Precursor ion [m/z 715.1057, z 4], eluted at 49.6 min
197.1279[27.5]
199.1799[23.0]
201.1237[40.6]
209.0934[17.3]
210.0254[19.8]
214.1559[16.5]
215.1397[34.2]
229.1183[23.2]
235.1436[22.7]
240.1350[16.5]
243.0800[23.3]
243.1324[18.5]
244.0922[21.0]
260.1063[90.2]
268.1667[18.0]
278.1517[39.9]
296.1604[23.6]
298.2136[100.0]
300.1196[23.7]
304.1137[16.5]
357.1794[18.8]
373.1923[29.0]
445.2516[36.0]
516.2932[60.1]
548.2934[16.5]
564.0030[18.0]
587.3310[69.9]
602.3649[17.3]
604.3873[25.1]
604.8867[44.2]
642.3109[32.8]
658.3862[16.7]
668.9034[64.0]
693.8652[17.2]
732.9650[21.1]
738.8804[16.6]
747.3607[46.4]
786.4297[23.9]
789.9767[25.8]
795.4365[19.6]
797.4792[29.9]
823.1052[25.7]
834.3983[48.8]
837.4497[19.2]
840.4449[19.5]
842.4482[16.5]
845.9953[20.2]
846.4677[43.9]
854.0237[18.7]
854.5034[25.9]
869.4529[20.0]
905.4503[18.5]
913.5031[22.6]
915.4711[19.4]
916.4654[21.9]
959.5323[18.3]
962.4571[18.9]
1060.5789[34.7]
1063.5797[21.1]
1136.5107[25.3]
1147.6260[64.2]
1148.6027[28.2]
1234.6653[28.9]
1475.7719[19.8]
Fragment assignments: 445.2516 y4; 516.2932 y5 +A; 587.3310 y6 +A; 747.3607 y7 +C[Carbamidomethyl]; 834.3983 y8 +S; 962.4571 y10 +GA; 1136.5107 y12 +SS; 298.2136 b3 +AIL
Match: AILLPMDLDAHISSMLSSGASC[Carbamidomethyl]AAAAQR (highly likely)
Error: +0.2 ppm; Protein: Inositol 1,4,5-trisphosphate-gated calcium channel ITPR3 (ITPR3, Q14573); Location: 1537-1564; Measured neutral mass: 2856.394 Da; Residues whose order the peaks leave open: A1-L3, L4-L16, G19-A20, A25-R28

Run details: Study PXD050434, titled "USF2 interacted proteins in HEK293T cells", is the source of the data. The sample comes from Homo sapiens. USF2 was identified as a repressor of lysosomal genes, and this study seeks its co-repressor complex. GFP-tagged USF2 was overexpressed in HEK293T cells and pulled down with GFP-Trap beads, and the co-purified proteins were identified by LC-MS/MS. Recorded for this sample: strain: HEK293T; material: cells; genotype: overexpression of GFP-USF2; treatment: GFP-Trap pull-down (bait GFP-USF2); extract: GFP-Trap eluate. Proteolysis: trypsin. Fragment spectra were generated by HCD and measured on Orbitrap Exploris 240.